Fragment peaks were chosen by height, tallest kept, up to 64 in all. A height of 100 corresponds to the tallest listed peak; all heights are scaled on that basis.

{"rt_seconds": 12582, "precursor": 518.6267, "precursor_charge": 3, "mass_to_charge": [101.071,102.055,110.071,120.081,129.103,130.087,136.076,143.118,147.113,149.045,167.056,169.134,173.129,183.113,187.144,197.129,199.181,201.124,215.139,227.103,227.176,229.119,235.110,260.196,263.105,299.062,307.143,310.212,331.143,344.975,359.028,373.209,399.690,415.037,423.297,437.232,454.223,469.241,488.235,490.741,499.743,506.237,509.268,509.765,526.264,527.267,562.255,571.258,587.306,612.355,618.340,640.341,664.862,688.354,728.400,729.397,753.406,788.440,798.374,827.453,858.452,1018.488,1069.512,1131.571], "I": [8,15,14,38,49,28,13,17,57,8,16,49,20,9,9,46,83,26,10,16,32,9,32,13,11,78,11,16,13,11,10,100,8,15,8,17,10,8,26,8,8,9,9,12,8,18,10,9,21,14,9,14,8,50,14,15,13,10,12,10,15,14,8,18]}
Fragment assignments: 373.209 [y3+] | 199.181 [a2+] | 147.113 [y1+] | 688.354 [y6+] | 129.103 [y1-H2O+] | 227.176 [b2+] | 130.087 [y1-NH3+] | 488.235 [y4+] | 587.306 [y5+] | 527.267 [int PVLC[Carbamidomethyl]G] | 1131.571 [y10+] | 310.212 [int LPV] | 102.055 [immonium E] | 858.452 [y8+] | 1018.488 [y9+] | 331.143 [int LC[Carbamidomethyl]G] | 423.297 [b4+]
Leading candidate: ILPVLC[Carbamidomethyl]GLTVDPEK
Confidence: 99%
Mods: carbamidomethylation on C6
Theoretical neutral mass: 1552.8535 Da
Mass error: +3.1 ppm
Intensity explained: 44%
From protein: N-terminal kinase-like protein (SCYL1, Q96KG9)
Observed mass: 1552.858 Da
Stretches of unproven order: P3-V4, G7-L8, P12-E13

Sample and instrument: Organism: Homo sapiens. Sample conditions: material: colorectal tissue, microdissected cells (FFPE); clinical group: adenoma. The protease here was trypsin. The fragments were produced by HCD.